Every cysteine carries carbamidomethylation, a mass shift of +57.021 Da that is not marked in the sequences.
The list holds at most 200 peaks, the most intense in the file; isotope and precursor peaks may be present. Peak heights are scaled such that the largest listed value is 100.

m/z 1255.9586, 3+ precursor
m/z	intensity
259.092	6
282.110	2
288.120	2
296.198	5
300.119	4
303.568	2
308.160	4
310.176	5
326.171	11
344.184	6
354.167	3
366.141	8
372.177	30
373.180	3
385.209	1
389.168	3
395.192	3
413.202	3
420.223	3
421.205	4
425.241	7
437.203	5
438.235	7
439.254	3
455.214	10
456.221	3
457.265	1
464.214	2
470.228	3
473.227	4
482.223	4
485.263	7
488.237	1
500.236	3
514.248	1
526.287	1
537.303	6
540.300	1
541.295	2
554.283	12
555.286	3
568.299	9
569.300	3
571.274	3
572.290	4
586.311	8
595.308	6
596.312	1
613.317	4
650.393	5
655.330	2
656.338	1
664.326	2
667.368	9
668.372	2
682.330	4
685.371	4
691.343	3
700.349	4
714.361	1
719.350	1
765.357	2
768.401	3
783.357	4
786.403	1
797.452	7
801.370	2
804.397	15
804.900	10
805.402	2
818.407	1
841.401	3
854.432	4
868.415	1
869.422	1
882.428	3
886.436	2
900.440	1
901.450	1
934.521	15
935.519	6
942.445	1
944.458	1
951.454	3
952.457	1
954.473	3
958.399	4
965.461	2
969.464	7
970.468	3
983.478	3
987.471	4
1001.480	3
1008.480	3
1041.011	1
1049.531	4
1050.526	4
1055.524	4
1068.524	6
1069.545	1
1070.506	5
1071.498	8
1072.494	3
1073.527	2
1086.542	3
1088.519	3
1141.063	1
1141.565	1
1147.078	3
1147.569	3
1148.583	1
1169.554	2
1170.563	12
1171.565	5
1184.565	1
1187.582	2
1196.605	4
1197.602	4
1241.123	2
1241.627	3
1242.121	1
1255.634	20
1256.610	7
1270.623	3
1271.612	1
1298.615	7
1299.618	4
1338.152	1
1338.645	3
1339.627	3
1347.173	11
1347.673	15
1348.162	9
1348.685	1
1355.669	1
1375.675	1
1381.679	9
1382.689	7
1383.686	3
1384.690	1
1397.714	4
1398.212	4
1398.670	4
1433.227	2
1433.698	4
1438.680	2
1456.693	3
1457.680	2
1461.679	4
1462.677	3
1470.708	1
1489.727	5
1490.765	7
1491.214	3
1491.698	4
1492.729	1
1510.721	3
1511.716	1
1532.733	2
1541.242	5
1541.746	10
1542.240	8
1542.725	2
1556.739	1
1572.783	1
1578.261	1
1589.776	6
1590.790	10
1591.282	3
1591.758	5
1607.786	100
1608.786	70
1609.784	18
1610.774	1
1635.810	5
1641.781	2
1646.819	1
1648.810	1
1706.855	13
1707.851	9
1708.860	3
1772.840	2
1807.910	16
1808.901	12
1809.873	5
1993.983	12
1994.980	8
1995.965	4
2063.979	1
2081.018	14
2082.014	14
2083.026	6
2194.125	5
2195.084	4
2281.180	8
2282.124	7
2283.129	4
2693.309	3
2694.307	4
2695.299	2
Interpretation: LEELTVTDATPDSLSLSWTVPEGQFDHFLVQYK
Estimated confidence: 99%
Modifications: none
Theoretical neutral mass: 3764.8461 Da
Bond coverage: 27 of 32
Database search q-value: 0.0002
From protein: Tenascin-X (TNXB, P22105)
Residues: 2306-2338
Protein's organism: Homo sapiens
Order taken from the database: L1-E3, T7-D8, G23-Q24, Y32-K33
Annotation: 259.092 int. EE; 282.110 int. PDS-18; 288.120 int. TDA; 300.119 int. PDS; 308.160 int. VPE-18; 310.176 y2; 326.171 int. VPE; 344.184 a3; 354.167 b3-18; 372.177 b3; 373.180 b3 isotope; 389.168 int. TDAT; 413.202 int. PDSL; 420.223 y3-18; 421.205 y3-17; 438.235 y3; 457.265 a4; 473.227 int. EELT; 485.263 b4; 500.236 int. PDSLS; 537.303 y4; 568.299 b5-18; 569.300 b5-18 isotope; 586.311 b5; 613.317 int. PDSLSL; 650.393 y5; 667.368 b6-18; 668.372 b6-18 isotope; 682.330 y11-18^2; 685.371 b6; 691.343 y11^2; 768.401 b7-18; 797.452 y6; 804.397 y13^2; 804.900 y13^2 isotope; 805.402 y13^2 2nd isotope; 934.521 y7; 935.519 y7 isotope; 954.473 b9-18; 1041.011 y17^2; 1049.531 y8; 1050.526 y8 isotope; 1055.524 b10-18; 1073.527 b10; 1141.063 y19^2; 1141.565 y19^2 isotope; 1196.605 y9; 1197.602 y20^2; 1241.123 y21^2; 1241.627 y21^2 isotope; 1242.121 y21^2 2nd isotope; 1298.615 y22^2; 1338.152 y23-18^2; 1338.645 y23-17^2; 1347.173 y23^2; 1347.673 y23^2 isotope; 1381.679 y11; 1382.689 y11 isotope; 1383.686 y11 2nd isotope; 1384.690 y11 3rd isotope; 1397.714 y24^2; 1398.212 y24^2 isotope; 1433.227 y25^2; 1492.729 y12-18; 1510.721 y12; 1511.716 y12 isotope; 1532.733 y27-17^2; 1541.242 y27^2; 1541.746 y27^2 isotope; 1542.240 y27^2 2nd isotope; 1572.783 b15; 1589.776 y13-18; 1590.790 y28^2; 1591.282 y28^2 isotope; 1607.786 y13; 1608.786 y13 isotope; 1609.784 y13 2nd isotope; 1610.774 y13 3rd isotope; 1706.855 y14; 1707.851 y14 isotope; 1708.860 y14 2nd isotope; 1807.910 y15; 1808.901 y15 isotope; 1993.983 y16; 1994.980 y16 isotope; 2063.979 y17-17; 2081.018 y17; 2082.014 y17 isotope; 2083.026 y17 2nd isotope; 2194.125 y18; 2693.309 y23; 2694.307 y23 isotope; 2695.299 y23 2nd isotope

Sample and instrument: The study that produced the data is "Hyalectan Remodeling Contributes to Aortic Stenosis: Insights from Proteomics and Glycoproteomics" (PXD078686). Sampled organism(s): Homo sapiens. Protease: trypsin. Run on Q Exactive HF, fragmented with HCD.